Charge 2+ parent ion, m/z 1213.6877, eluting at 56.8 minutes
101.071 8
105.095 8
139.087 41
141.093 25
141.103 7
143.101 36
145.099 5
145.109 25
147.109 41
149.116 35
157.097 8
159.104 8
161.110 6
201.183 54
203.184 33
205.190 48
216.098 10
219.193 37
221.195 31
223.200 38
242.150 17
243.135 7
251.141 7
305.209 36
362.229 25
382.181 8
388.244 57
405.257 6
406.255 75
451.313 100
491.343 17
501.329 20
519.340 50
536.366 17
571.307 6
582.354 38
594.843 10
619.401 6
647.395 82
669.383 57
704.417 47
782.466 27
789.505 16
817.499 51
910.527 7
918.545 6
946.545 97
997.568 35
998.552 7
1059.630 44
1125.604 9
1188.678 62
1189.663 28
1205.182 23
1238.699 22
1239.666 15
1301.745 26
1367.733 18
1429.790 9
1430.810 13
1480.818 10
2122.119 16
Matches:
#1 (+304.21)-TLQGLEIELQSQLSMK(+304.21) (70%)
#2 (+304.21)-TIQGLEIELQSQLSMK(+304.21) (30%)
I/L variants: identical fragment masses.
Observed mass: 2425.361 Da
Interpreted peaks for the first candidate:
101.071: imm(Q)
216.098: internal QS
305.209: tag ion
406.255: b1+
451.313: y1+
491.343: a2+
501.329: b2-H2O+
519.340: b2+
582.354: y2+
619.401: a3+
647.395: b3+
669.383: y3+
704.417: b4+
782.466: y4+
789.505: a5+
817.499: b5+
910.527: y5+
918.545: a6+
946.545: b6+
997.568: y6+
1059.630: b7+
1125.604: y7+
1188.678: b8+
1205.182: precursor-NH3++
1238.699: y8+
1301.745: b9+
1367.733: y9+
1429.790: b10+
1480.818: y10+

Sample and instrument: The peptides come from proteins digested with trypsin. Acquisition was done on Q Exactive.